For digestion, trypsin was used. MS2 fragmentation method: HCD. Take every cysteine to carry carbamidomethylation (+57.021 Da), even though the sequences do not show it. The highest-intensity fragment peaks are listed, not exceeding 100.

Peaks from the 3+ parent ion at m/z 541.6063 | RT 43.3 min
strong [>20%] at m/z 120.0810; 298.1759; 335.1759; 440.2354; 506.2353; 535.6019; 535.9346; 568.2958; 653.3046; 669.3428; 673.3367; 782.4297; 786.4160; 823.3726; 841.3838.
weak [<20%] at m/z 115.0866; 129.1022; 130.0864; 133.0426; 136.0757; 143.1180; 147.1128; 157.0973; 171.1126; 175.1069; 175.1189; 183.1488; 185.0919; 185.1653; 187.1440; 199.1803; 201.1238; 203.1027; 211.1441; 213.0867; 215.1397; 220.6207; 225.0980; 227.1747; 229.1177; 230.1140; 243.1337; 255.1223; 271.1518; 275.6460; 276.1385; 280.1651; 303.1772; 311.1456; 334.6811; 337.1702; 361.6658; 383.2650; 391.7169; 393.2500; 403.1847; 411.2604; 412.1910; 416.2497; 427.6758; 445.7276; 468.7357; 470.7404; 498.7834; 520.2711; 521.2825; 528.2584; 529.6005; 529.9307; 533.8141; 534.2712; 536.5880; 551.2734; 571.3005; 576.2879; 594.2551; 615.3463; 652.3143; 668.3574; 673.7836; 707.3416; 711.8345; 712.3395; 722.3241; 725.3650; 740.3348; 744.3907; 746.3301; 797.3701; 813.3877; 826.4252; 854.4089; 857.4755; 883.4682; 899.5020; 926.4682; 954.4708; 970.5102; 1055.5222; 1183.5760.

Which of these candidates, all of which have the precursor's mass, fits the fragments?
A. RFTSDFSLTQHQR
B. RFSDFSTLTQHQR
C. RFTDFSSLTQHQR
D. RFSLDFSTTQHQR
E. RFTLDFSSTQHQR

B, RFSDFSTLTQHQR. Match counts for b and y ions: 14 for A, 19 for B, 14 for C, 11 for D and 11 for E.

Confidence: 99%
Annotated peaks: 669.3428 (y5); 841.3838 (b7); 568.2958 (y4); 506.2353 (b4); 440.2354 (y3); 120.0810 (imm F); 535.9346 (precursor-NH3 3+); 823.3726 (b7-H2O); 535.6019 (precursor-H2O 3+); 782.4297 (y6); 335.1759 (y5 2+); 653.3046 (b5); 740.3348 (b6); 303.1772 (y2); 722.3241 (b6-H2O); 175.1189 (y1); 954.4708 (b8); 391.7169 (y6 2+); 883.4682 (y7); 412.1910 (b7-H2O 2+); 187.1440 (int. TL-CO); 712.3395 (a6); 652.3143 (y5-NH3); 215.1397 (int. TL); 220.6207 (y3 2+); 361.6658 (b6-H2O 2+); 970.5102 (y8); 926.4682 (a8); 1183.5760 (b10); 813.3877 (a7); 276.1385 (y4-NH3 2+); 551.2734 (y4-NH3); 468.7357 (b8-H2O 2+); 528.2584 (b9 2+); 1055.5222 (b9); 230.1140 (int. TQ)